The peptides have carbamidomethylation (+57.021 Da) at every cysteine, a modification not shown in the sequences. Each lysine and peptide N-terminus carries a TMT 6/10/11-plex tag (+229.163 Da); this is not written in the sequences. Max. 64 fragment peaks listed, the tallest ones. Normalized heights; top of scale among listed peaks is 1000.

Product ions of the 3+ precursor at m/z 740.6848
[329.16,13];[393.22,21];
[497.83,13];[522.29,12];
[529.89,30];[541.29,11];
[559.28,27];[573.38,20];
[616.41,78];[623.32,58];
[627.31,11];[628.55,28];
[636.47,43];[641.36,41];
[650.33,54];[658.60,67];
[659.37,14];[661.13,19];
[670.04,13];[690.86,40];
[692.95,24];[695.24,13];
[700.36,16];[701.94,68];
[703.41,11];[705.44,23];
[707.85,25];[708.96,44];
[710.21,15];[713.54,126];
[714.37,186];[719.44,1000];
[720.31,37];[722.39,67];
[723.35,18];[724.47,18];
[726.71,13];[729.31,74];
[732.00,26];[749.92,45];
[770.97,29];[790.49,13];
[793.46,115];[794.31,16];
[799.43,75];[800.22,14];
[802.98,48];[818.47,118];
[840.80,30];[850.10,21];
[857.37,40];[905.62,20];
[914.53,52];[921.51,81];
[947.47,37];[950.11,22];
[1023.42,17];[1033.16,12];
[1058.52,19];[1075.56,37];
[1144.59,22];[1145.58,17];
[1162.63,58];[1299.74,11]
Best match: SALDSDEQSHQAVTEAM[Oxidation]R - secure, 99%
Modifications: oxidation on M17 | Chemical formula: C86[13C]4H147N26[15N]O36S | Monoisotopic mass: 2219.0327 Da | Precursor error: -0.1 ppm | Intensity explained: 40% | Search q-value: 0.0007 | From protein: Unconventional myosin-Ig (MYO1G, B0I1T2) | Observed mass: 2219.033 Da | Stretches of unproven order: S1-D4, S5-D6, M17-R18
Peaks accounted for: 393.22 = y3, 616.41 = b4, 623.32 = y5, 641.36 = b10-H2O(2+), 650.33 = b10(2+), 692.95 = y12-H2O(2+), 701.94 = y12(2+), 714.37 = b11(2+), 722.39 = y6, 723.35 = y6 13C, 749.92 = b12(2+), 793.46 = y7, 794.31 = y7 13C, 799.43 = b13(2+), 802.98 = y14(2+), 818.47 = b6, 850.10 = b14(2+), 914.53 = b15(2+), 921.51 = y8, 947.47 = b7, 950.11 = b16(2+), 1075.56 = b8, 1144.59 = b9-H2O, 1162.63 = b9

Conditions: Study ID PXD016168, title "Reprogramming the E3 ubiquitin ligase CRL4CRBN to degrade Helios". The sample was sourced from Homo sapiens. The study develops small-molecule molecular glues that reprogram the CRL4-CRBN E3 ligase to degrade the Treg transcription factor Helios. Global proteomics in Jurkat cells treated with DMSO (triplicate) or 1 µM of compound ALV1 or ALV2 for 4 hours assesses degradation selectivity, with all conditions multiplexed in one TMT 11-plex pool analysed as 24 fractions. Sample details: run type: fraction series; strain: Jurkat; material: cells; health: T-cell acute lymphoblastic leukemia cell line; time: 4 hours; tmt channels: vehicle (DMSO) x3, ALV1 1 µM, ALV2 1 µM; fraction: 16. Cleavage enzyme: trypsin. Fragmentation: CID; instrument: Orbitrap Fusion Lumos. Low-resolution MS/MS; allow 0.5 m/z on fragment masses.